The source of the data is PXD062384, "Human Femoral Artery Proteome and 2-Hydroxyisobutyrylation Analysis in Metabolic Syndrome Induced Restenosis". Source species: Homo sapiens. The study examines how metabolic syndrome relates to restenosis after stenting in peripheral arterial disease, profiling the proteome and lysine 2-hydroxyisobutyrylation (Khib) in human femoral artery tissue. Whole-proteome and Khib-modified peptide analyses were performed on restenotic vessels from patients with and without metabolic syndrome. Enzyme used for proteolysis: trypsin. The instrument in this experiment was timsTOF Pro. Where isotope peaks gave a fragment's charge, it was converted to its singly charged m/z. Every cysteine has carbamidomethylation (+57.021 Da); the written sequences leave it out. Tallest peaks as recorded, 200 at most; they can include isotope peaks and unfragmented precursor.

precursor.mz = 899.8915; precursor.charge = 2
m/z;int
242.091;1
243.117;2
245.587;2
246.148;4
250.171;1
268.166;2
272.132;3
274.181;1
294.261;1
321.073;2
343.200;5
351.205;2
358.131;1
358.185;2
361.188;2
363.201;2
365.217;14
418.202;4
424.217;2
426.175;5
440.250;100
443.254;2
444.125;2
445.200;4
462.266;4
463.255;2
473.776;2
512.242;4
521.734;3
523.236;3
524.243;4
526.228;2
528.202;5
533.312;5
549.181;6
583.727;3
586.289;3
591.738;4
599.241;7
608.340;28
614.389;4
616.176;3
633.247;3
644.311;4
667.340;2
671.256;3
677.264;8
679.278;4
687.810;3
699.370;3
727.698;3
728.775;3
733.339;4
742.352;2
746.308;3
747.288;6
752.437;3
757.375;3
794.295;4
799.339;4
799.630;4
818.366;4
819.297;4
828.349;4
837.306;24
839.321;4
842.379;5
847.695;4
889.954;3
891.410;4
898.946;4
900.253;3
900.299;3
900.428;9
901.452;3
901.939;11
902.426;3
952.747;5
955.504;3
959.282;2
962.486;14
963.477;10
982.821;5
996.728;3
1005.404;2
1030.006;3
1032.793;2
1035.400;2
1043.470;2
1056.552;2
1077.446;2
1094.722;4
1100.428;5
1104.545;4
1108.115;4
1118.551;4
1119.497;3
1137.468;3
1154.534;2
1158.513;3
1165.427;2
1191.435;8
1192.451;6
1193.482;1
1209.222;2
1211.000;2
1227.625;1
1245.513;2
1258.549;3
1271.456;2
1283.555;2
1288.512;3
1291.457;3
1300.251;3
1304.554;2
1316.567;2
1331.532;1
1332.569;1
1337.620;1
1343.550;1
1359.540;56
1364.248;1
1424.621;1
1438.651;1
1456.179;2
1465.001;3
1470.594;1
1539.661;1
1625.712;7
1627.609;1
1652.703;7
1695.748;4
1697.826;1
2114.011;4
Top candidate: KCCVECPPCPAPPVAG (99%)
Monoisotopic mass: 1797.7671 Da; Mass error: +0.8 ppm; Order not shown by the fragments: K1-E5, P7-C9, A15-G16
Ions assigned: 246.148: y3; 268.166: internal PVA; 343.200: y4; 363.201: internal PAPP; 365.217: internal APPV; 440.250: y5; 523.236: internal PPCPA; 533.312: internal PAPPVA; 549.181: internal CCVE; 608.340: y7; 671.256: b11-18(2+); 677.264: b5; 819.297: b6-18; 837.306: b6; 962.486: y10; 1191.435: b9; 1271.456: b10-17; 1288.512: b10; 1331.532: a11; 1359.540: b11; 1652.703: b14